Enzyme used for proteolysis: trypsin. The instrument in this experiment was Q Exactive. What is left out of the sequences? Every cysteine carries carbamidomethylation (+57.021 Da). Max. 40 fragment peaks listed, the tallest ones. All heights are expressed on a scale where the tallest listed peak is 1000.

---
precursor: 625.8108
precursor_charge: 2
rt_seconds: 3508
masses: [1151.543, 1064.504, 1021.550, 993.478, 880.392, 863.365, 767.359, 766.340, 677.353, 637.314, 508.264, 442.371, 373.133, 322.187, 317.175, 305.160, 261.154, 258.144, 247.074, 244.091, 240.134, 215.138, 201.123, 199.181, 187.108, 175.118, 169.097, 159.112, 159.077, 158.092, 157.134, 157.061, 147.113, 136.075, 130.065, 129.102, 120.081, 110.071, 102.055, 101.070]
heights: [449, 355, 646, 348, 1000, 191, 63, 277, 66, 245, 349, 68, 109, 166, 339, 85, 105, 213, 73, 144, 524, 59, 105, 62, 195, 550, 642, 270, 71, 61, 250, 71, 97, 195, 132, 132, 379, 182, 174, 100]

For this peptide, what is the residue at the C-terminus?
Arginine, symbol R.

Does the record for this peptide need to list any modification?
No, none.

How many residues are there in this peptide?
10 residues in total.

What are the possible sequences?
VSALNEEWFR (firm, 99%)

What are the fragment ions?
m/z 102.055: imm. E
m/z 120.081: imm. F
m/z 158.092: y1-NH3
m/z 159.077: internal SA
m/z 159.112: a2
m/z 169.097: b2-H2O
m/z 175.118: y1
m/z 187.108: b2
m/z 240.134: b3-H2O
m/z 244.091: internal NE
m/z 258.144: b3
m/z 305.160: y2-NH3
m/z 322.187: y2
m/z 373.133: internal NEE
m/z 508.264: y3
m/z 863.365: y6-NH3
m/z 880.392: y6
m/z 993.478: y7
m/z 1064.504: y8
m/z 1151.543: y9

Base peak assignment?
That's y6 at m/z 880.392, in other words the last 6 residues (NEEWFR), charge 1+.

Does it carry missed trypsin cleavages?
Zero missed sites.

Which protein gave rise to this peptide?
Cache domain-containing protein (HMPREF9195_01460, A0AA87NSR9, Treponema medium), residues 143 to 152.